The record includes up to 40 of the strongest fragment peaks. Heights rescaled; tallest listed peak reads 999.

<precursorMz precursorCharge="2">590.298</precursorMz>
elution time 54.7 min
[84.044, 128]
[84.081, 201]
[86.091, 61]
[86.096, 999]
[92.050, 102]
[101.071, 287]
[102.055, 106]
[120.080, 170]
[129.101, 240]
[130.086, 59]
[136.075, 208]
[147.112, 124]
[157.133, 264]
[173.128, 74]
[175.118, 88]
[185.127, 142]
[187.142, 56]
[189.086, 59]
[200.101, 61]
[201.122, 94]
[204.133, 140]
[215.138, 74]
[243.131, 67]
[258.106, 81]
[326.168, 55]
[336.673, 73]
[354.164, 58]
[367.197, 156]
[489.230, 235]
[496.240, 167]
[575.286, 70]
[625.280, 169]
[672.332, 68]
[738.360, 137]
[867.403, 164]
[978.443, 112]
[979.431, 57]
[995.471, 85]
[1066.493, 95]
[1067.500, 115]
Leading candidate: LAQELEEYGK 0.99
Mods: none
Molecular formula: C52H82N12O19
Monoisotopic mass: 1178.5819 Da
Backbone bonds with an ion: 9 of 9
Neutral mass: 1178.581 Da
Stretches of unproven order: none
Matched peaks: 84.04 (E-18 immonium); 84.08 (K-17 immonium); 86.10 (L/I immonium); 101.07 (Q immonium); 102.06 (E immonium); 129.10 (y1-18); 130.09 (y1-17); 136.08 (Y immonium); 147.11 (y1); 157.13 (a2); 185.13 (b2); 200.10 (int. AQ); 204.13 (y2); 215.14 (int. EL-28); 243.13 (int. EL); 258.11 (int. QE); 367.20 (y3); 489.23 (y8-18^2); 496.24 (y4); 625.28 (y5); 738.36 (y6); 867.40 (y7); 978.44 (y8-17); 995.47 (y8); 1066.49 (y9); 1067.50 (y9 isotope)

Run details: Sample conditions: organism: bacterioplankton community (unclassified bacteria); material: seawater, 0.2-3 µm filter fraction (free-living bacteria); setting: coastal North Sea, 1 m depth, spring phytoplankton bloom; time: sampling day 7; time of day: 9 pm (late); fraction: gel slice 19. Peptides were generated by digestion with trypsin. Instrument: Q Exactive; fragmentation: HCD.